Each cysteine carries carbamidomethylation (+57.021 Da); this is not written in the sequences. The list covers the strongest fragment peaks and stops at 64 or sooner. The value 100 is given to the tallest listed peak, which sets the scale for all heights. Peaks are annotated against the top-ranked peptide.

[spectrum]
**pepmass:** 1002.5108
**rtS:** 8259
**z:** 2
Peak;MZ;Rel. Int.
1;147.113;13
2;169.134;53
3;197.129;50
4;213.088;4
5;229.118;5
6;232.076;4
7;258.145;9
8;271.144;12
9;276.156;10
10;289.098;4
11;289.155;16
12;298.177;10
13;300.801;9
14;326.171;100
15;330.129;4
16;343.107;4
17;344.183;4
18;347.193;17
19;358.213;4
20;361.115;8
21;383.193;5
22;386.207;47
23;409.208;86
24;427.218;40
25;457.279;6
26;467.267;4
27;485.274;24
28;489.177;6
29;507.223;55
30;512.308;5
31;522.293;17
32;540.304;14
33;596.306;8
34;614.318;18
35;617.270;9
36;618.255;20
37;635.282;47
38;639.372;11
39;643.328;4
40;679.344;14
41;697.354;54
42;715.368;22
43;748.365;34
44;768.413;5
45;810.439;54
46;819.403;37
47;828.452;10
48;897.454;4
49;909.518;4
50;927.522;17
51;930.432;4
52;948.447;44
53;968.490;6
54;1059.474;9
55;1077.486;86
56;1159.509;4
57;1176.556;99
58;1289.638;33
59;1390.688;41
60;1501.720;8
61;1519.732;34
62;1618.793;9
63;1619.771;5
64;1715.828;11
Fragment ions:
| m/z | ion |
|---|---|
| 147.11 | y1 |
| 276.16 | y2 |
| 347.19 | y3 |
| 507.22 | y4 |
| 635.28 | y5 |
| 748.37 | y6 |
| 819.40 | y7 |
| 948.45 | y8 |
| 1077.49 | y9 |
| 1176.56 | y10 |
| 1289.64 | y11 |
| 1390.69 | y12 |
| 1519.73 | y13 |
| 1618.79 | y14 |
| 289.16 | b2 |
| 386.21 | b3 |
| 485.27 | b4 |
| 614.32 | b5 |
| 715.37 | b6 |
| 828.45 | b7 |
| 927.52 | b8 |
| 258.15 | y2-H2O |
| 617.27 | y5-H2O |
| 618.26 | y5-NH3 |
| 930.43 | y8-H2O |
| 1059.47 | y9-H2O |
| 1501.72 | y13-H2O |
| 271.14 | b2-H2O |
| 467.27 | b4-H2O |
| 596.31 | b5-H2O |
| 697.35 | b6-H2O |
| 810.44 | b7-H2O |
| 358.21 | a3 |
| 457.28 | a4 |
| 169.13 | int. PV-CO |
| 197.13 | int. PV |
| 229.12 | int. VE |
| 232.08 | int. CA |
| 289.10 | int. QC |
| 326.17 | int. PVE |
| 330.13 | int. EEA |
| 343.11 | int. CAE-H2O |
| 344.18 | int. ETL |
| 361.12 | int. CAE |
| 427.22 | int. PVET |
| 489.18 | int. QCAE |
| 540.30 | int. PVETL |
| 639.37 | int. PVETLV |
Assignment: (+27.99)-IFPVETLVEEAIQCAEK
Est. probability: 0.80
Runners-up: other - 0.20
Precursor neutral mass: 2003.007 Da

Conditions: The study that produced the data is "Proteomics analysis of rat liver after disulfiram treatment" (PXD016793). Taxon: Rattus norvegicus. The sample: strain: Sprague-Dawley; material: liver; treatment: none (standard diet alone); dose: 0 mg/kg body weight; medium: standard diet; time: 12 weeks. The protease used was trypsin. Tandem mass spectra were obtained on Q Exactive by means of HCD fragmentation.